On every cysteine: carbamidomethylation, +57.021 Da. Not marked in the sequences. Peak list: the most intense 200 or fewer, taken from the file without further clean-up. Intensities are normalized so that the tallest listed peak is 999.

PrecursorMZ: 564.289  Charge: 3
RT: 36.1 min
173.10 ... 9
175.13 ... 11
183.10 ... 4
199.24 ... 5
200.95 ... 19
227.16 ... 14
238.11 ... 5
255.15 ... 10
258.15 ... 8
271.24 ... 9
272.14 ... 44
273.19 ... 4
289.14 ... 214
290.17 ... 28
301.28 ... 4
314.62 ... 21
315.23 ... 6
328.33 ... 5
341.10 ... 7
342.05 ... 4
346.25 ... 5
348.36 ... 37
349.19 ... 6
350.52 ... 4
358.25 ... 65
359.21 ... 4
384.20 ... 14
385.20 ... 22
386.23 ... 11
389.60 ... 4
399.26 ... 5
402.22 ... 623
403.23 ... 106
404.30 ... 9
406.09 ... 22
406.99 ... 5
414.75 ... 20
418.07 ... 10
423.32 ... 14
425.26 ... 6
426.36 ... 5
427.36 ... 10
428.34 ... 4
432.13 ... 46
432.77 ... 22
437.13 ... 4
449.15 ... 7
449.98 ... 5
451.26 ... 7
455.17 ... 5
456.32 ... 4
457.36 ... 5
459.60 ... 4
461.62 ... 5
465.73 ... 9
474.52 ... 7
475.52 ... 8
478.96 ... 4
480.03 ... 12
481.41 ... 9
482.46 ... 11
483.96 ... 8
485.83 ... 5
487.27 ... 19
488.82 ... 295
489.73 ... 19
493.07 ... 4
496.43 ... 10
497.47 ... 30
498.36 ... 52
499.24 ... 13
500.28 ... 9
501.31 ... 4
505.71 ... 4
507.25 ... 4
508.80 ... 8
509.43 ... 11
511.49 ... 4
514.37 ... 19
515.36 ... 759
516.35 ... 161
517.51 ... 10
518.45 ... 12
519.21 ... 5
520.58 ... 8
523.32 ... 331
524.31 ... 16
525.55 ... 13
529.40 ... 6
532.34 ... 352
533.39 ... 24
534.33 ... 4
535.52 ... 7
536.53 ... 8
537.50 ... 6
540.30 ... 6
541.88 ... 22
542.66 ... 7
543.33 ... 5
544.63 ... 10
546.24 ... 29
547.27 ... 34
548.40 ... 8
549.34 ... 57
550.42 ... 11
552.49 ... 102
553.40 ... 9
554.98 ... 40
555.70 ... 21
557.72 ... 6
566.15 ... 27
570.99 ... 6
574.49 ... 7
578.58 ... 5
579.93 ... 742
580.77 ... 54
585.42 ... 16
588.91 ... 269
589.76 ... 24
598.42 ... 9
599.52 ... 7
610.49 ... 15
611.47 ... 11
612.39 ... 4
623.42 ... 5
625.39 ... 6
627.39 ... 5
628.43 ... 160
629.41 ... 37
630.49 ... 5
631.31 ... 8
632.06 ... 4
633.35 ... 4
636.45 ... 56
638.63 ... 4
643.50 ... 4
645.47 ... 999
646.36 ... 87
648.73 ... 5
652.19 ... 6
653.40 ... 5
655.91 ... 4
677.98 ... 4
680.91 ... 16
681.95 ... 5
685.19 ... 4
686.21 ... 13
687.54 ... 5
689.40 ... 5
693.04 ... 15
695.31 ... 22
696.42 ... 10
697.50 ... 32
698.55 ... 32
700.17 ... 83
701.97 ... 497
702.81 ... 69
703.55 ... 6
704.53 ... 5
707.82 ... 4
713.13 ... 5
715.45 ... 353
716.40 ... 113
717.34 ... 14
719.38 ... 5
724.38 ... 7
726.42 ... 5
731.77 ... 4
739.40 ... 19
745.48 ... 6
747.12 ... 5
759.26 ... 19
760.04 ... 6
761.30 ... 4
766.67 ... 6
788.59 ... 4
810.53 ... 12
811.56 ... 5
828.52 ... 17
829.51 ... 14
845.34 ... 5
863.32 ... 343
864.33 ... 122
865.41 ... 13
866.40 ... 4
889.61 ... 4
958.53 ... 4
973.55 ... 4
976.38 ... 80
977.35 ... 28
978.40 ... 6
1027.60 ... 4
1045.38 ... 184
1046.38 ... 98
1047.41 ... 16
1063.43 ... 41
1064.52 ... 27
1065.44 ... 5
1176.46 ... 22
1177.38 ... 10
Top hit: FIKFILTEIFPGGR, carrying an iron(III) ion in place of three protons (+52.911 Da) at an undetermined site (prob. 90%)
Protein: Cyclopropane mycolic acid synthase 2 (cmaA2, P9WPB5)
Explained peaks: y3 at 289.14, b7 at 863.32, b7²⁺ at 432.13, b8 at 1045.38, b8²⁺ at 523.32, b9²⁺ at 579.93, b11²⁺ at 701.97, y3-NH3 at 272.14, y6-H2O at 628.43, y13³⁺ or y5-H2O at 515.36, y6-H2O isotope at 629.41, b7 isotope at 864.33, b8 isotope at 1046.38

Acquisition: Species: Mycobacterium tuberculosis variant bovis BCG. Experimental condition: strain: BCG; material: membrane vesicles; extract: SDS-PAGE in-gel tryptic digest. The protease used was trypsin. Tandem mass spectra were obtained on LTQ Orbitrap Velos Pro. Low-resolution MS/MS; allow 0.5 m/z on fragment masses.